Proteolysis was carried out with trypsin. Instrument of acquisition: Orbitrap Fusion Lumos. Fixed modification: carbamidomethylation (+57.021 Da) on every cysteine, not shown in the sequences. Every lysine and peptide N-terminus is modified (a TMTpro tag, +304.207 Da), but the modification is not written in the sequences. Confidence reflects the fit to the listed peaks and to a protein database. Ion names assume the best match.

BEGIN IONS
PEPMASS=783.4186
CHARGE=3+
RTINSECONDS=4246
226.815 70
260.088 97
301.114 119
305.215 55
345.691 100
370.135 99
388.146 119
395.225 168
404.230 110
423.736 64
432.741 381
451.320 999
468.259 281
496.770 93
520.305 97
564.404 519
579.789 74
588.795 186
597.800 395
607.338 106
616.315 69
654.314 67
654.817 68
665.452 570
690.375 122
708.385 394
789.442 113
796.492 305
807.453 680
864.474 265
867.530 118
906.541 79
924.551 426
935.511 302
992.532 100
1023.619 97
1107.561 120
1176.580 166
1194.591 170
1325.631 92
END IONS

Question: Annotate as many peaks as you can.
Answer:
y1 +K: 451.320
y2 +L: 564.404
y3 +T: 665.452
y4 +M: 796.492
y5 +A: 867.530
y6 +G: 924.551
y7 +V: 1023.619
b2 +SQ: 520.305
b3 +S: 607.338
b4 +T: 708.385
b5 +V: 807.453
b6 +G: 864.474
b7 +A: 935.511
b8 +G: 992.532
b9 +D: 1107.561
b10 +S: 1194.591
b11 +M: 1325.631
y6-18: 906.541
b4-18: 690.375
b5-18: 789.442
b10-18: 1176.580
int. GDS: 260.088
int. GAGD: 301.114
cleaved tag: 305.215

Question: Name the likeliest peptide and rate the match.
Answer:
  SQSTVGAGDSMVGAMTLK, probability 0.99